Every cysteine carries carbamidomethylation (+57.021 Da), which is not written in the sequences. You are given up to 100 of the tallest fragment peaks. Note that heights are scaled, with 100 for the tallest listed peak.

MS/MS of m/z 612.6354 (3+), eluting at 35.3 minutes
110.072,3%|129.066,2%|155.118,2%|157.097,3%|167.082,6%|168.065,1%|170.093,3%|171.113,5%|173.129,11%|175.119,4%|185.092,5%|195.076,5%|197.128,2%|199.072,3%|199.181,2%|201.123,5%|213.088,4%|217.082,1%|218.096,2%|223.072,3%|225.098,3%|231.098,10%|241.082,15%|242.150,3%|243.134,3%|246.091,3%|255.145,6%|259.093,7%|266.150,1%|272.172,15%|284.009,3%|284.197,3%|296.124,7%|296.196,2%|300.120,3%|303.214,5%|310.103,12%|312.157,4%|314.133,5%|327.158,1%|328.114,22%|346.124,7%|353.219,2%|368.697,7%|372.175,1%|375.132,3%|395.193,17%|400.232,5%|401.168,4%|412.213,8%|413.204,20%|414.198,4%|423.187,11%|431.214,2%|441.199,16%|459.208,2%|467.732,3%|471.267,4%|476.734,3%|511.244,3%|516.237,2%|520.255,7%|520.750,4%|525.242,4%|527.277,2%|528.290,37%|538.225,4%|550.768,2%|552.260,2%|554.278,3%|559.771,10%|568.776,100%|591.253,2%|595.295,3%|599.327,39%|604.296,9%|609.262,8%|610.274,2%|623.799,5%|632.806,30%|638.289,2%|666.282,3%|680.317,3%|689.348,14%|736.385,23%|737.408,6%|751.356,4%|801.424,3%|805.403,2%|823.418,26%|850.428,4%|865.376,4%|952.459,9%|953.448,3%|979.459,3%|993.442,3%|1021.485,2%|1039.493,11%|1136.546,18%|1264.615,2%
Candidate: EESLLGAPSESHAGAQPR, secure, 99%
Modified residues: none
Formula: C76H122N24O29
Measured neutral mass: 1834.884 Da
Order not shown by the fragments: none
Peaks accounted for: 110.07 immonium H, 129.07 int. GA, 157.10 int. PS-CO, 167.08 int. PS-H2O, 171.11 int. LG, 173.13 int. SL-CO, 175.12 y1, 185.09 int. PS, 199.07 int. ES-H2O, 201.12 int. SL, 217.08 int. ES, 225.10 int. SH, 231.10 a2, 241.08 b2-H2O, 242.15 int. LGA, 255.15 y2-NH3, 259.09 b2, 272.17 y2, 284.20 int. LLG, 296.12 int. PSE-H2O, 314.13 int. PSE, 328.11 b3-H2O, 346.12 b3, 368.70 y7++, 400.23 y3, 401.17 int. PSES, 412.21 y8++, 431.21 a4, 441.20 b4-H2O, 459.21 b4, 467.73 y9-H2O++, 471.27 y4, 476.73 y9++, 511.24 y10-H2O++, 520.26 y10++, 528.29 y5, 538.23 int. PSESH, 554.28 b5-H2O, 559.77 y11-H2O++, 568.78 y11++, 595.30 y12-H2O++, 599.33 y6, 604.30 y12++, 609.26 int. PSESHA, 623.80 y13-H2O++, 632.81 y13++, 689.35 y14++, 736.39 y7, 805.40 y8-H2O, 823.42 y8, 952.46 y9, 1021.49 y10-H2O, 1039.49 y10, 1136.55 y11, 1264.62 y13

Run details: organism=Homo sapiens. The proteins were cleaved with trypsin. Ions fragmented via HCD.